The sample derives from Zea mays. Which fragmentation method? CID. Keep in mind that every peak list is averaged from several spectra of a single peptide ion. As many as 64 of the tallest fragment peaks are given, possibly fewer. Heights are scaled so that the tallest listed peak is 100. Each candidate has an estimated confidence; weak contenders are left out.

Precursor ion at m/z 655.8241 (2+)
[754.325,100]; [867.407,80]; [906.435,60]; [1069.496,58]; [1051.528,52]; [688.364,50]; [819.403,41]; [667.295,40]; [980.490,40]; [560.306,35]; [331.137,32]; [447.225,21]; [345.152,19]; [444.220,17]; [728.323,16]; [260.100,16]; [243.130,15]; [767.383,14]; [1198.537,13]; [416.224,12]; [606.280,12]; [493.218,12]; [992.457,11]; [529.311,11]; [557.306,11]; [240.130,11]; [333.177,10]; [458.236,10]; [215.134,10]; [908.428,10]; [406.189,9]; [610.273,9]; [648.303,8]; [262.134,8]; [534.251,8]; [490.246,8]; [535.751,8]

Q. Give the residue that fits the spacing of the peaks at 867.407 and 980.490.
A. They sit 113.083 apart, and that matches leucine or isoleucine (L/I) (residue mass 113.084).

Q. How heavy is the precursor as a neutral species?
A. Computed: 1309.634 Da. Method: (m/z − 1.00728) × 2.

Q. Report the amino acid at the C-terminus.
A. K (lysine).

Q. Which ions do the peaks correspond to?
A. 262.134 [y2 +DK], 610.273 [y6], 667.295 [y7 +G], 754.325 [y8 +S], 867.407 [y9 +L], 980.490 [y10 +L], 1051.528 [y11 +A], 606.280 [y12 2+ +C(cam)], 260.100 [b2 +VC(cam)], 331.137 [b3 +A], 444.220 [b4 +L], 557.306 [b5 +L], 416.224 [a4], 529.311 [a5], 345.152 [internal-C(cam)AL], 458.236 [internal-C(cam)ALL]

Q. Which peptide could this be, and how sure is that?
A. {"VC(cam)ALLSGGGYADK": "99%"}

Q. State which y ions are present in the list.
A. y2, y6, y7, y8, y9, y10, y11 and y12.